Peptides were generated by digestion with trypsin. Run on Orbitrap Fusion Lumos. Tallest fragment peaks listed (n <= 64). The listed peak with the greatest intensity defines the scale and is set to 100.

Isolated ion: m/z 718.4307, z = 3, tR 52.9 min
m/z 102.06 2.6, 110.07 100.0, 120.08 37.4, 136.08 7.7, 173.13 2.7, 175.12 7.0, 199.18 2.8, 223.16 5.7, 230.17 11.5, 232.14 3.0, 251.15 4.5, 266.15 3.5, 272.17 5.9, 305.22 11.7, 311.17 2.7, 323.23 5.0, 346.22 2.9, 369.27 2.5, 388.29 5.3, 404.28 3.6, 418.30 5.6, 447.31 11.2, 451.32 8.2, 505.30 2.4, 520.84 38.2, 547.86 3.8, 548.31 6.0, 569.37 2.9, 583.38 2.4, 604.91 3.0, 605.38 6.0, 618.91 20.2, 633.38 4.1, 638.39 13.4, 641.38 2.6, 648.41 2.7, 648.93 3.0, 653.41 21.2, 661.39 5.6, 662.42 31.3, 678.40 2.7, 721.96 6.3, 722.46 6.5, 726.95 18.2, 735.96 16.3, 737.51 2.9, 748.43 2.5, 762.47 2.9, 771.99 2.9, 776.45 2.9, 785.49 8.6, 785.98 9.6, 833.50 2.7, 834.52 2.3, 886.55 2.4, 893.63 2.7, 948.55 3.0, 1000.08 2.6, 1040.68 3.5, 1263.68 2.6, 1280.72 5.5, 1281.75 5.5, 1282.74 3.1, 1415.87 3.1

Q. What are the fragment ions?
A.
110.07	immonium H
520.84	b4++
120.08	immonium F
662.42	b7++
653.41	b7-H2O++
618.91	b6++
726.95	b8-H2O++
735.96	b8++
305.22	cleaved tag
447.31	b3++
785.49	b9++
223.16	int(HI-CO)
251.15	int(HI)
1040.68	b4
737.51	b1
569.37	b5++
369.27	b1++

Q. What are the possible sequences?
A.
1. [TMTpro]-K[TMTpro]GVFPVSFVHILSD [near certain]

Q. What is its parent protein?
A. Arf-GAP with SH3 domain, ANK repeat and PH domain-containing protein 1 (Asap1, Q9QWY8), residues 1134 to 1147.

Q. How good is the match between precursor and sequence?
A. From the calculated m/z, 718.4253, an error of +7.5 ppm follows.

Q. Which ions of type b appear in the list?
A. b1, b3, b4, b5, b6, b7, b8 and b9.

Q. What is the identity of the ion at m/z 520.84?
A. Peak m/z 520.84 -> b4++: the first 4 residues (KGVF), charge 2+.